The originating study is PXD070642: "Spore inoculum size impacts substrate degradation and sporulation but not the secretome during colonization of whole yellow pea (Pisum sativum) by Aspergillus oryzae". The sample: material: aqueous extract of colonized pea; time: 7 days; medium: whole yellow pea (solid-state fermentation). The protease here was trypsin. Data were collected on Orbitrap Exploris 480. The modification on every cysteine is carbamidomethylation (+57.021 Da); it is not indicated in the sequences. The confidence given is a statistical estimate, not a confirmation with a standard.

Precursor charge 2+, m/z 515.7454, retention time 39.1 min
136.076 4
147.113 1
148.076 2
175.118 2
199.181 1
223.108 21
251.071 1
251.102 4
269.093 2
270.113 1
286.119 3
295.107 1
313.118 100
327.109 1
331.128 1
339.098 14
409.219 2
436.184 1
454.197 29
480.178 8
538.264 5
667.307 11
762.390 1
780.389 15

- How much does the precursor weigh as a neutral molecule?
  The m/z less the proton mass (1.00728), all multiplied by 2, is 1029.476 Da.

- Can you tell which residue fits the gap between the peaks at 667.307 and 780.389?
  The gap equals 113.082 and corresponds to leucine or isoleucine (L/I), which has a residue mass of 113.084.

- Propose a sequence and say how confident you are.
  SYLEEYAR, probability 99%

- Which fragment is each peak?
  immonium Y	136.076
y1	175.118
a2	223.108
b2	251.102
y3	409.219
y4	538.264
y5	667.307
y6-H2O	762.390
y6	780.389

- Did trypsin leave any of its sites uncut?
  Missed sites: 0.

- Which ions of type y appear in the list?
  y1, y3, y4, y5 and y6.

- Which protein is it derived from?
  tripeptidyl-peptidase II (AO090011000235, Q2U0Z5, Aspergillus oryzae), residues 239 to 246.

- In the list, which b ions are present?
  b2.